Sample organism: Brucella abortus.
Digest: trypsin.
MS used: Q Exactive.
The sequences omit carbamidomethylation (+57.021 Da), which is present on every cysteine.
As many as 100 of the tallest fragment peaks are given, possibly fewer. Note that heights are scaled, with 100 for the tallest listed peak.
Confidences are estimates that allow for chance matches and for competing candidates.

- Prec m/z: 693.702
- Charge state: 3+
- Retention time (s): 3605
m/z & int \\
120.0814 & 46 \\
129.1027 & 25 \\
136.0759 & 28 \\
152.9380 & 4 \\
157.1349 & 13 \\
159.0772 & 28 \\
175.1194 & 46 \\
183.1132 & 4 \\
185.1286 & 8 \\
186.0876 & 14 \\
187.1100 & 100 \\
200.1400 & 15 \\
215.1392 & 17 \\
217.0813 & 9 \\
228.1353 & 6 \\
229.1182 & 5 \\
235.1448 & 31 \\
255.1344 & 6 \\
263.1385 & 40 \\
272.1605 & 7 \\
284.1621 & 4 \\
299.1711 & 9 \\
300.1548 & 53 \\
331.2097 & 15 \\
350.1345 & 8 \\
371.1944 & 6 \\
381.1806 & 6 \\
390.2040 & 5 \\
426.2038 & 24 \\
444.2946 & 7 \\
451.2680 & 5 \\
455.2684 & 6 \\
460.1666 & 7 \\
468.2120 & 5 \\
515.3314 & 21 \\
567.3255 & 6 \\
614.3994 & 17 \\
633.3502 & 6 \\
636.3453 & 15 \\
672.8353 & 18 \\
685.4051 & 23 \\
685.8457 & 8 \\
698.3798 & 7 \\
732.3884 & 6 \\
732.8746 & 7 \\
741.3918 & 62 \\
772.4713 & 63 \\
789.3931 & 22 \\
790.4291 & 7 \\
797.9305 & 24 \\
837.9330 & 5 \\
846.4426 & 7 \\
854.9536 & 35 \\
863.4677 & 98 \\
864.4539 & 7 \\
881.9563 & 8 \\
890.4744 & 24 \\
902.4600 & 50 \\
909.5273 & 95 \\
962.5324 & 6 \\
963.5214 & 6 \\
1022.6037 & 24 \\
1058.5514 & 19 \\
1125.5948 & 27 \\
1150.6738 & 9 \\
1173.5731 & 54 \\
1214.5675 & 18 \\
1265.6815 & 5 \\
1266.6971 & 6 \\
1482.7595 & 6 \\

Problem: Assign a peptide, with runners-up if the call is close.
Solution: {"DALANLSEDQIHSAVALGVR": "99%"}

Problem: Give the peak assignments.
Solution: {"175.1194": "y1", "331.2097": "y3", "444.2946": "y4", "515.3314": "y5", "614.3994": "y6", "772.4713": "y8", "909.5273": "y9", "455.2684": "y9^2", "1022.6037": "y10", "1150.6738": "y11", "633.3502": "y12^2", "741.3918": "y14^2", "797.9305": "y15^2", "854.9536": "y16^2", "890.4744": "y17^2", "300.1548": "b3", "371.1944": "b4", "567.3255": "y11-17^2", "732.3884": "y14-18^2", "732.8746": "y14-17^2", "846.4426": "y16-17^2", "881.9563": "y17-17^2", "468.2120": "b5-17", "159.0772": "a2", "272.1605": "a3", "157.1349": "int. AL-28", "185.1286": "int. AL", "186.0876": "int. AN", "200.1400": "int. NL-28", "217.0813": "int. SE", "228.1353": "int. NL", "299.1711": "int. LAN", "460.1666": "int. SEDQ"}
Likely also present: VYYVPSIDIYR [z=2] - b2 263.1385, b3 426.2038, y3 451.2680, y7 863.4677, y8 962.5324, y9 1125.5948